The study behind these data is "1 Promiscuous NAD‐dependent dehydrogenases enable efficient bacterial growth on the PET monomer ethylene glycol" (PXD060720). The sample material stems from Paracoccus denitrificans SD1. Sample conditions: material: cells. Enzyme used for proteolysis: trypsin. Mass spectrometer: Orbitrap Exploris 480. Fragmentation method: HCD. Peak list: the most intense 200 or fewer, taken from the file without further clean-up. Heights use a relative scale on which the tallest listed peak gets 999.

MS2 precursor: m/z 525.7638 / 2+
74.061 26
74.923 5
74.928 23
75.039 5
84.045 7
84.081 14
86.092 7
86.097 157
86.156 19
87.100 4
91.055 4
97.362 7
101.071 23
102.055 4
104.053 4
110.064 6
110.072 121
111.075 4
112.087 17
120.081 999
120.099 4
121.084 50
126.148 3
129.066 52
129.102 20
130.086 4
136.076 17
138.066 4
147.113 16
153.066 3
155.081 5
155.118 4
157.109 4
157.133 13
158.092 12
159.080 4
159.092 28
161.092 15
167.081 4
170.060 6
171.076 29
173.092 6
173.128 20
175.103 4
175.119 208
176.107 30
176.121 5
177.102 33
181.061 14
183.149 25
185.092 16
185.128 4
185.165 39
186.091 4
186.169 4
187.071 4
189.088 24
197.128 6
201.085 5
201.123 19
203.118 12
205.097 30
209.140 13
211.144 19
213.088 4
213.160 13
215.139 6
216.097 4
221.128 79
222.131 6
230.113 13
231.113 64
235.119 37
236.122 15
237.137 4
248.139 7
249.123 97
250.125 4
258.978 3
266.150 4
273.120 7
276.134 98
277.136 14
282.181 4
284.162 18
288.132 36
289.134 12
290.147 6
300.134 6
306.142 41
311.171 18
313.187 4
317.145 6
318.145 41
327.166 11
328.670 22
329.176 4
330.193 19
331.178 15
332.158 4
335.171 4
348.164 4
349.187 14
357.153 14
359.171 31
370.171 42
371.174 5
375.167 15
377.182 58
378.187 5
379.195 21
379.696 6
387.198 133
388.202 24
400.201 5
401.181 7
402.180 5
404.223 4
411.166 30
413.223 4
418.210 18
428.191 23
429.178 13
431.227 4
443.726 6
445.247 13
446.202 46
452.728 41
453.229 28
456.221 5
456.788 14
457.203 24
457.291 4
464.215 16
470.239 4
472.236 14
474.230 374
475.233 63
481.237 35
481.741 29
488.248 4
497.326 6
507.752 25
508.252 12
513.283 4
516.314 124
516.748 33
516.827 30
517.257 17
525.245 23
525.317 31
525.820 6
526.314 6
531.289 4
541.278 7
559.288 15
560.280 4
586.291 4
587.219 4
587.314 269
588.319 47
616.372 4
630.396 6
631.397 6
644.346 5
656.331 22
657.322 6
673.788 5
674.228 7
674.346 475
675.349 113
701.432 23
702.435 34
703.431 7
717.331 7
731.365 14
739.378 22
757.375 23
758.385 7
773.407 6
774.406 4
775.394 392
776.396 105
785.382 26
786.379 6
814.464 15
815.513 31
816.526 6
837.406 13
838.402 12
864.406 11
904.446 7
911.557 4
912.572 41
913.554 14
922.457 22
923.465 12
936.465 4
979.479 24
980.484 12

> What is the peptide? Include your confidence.
1. AGFTSISPDR, high, 99%

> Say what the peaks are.
120.081 = imm F; 674.346 = y6; 775.394 = y7; 474.230 = y4; 587.314 = y5; 175.119 = y1; 86.097 = imm L/I; 387.198 = y3; 675.349 = y6 13C; 776.396 = y7 13C; 276.134 = b3; 249.123 = internal FT; 221.128 = internal FT-28; 231.113 = internal FT-18; 475.233 = y4 13C; 377.182 = b4; 129.066 = b2; 121.084 = imm F 13C; 588.319 = y5 13C; 446.202 = b5-18; 370.171 = y3-17; 452.728 = y8-18(2+); 481.237 = y9-18(2+); 177.102 = internal GF-28; 359.171 = b4-18; 205.097 = internal GF; 171.076 = internal TS-18; 481.741 = y9-18(2+) 13C; 453.229 = y8-18(2+) 13C; 74.061 = imm T; 388.202 = y3 13C; 189.088 = internal TS; 457.203 = y4-17; 979.479 = y9; 101.071 = a2; 922.457 = y8; 656.331 = y6-18; 328.670 = y6-18(2+); 379.195 = y7-18(2+); 173.128 = internal SI-28; 201.123 = internal SI; 112.087 = imm R-17; 185.092 = internal SP; 464.215 = b5; 161.092 = internal TS-28; 559.288 = b6-18; 277.136 = b3 13C; 349.187 = a4; 980.484 = y9 13C; 923.465 = y8 13C; 158.092 = y1-17; 273.120 = y2-17; 248.139 = a3; 904.446 = y8-18; 290.147 = y2; 379.696 = y7-18(2+) 13C; 657.322 = y6-17; 222.131 = internal FT-28 13C; 176.121 = y1 13C; 371.174 = y3-17 13C; 378.187 = b4 13C; 456.221 = y4-18; 167.081 = internal SP-18; 213.088 = internal PD; 157.109 = y1-18; 250.125 = internal FT 13C; 87.100 = imm L/I 13C

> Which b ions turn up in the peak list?
b2, b3, b4 and b5.

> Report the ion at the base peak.
m/z 120.081 is identified as imm F, representing the immonium ion of phenylalanine.

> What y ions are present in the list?
y1, y2, y3, y4, y5, y6, y7, y8 and y9.

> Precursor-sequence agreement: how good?
From the calculated m/z, 525.7644, an error of -1.1 ppm follows.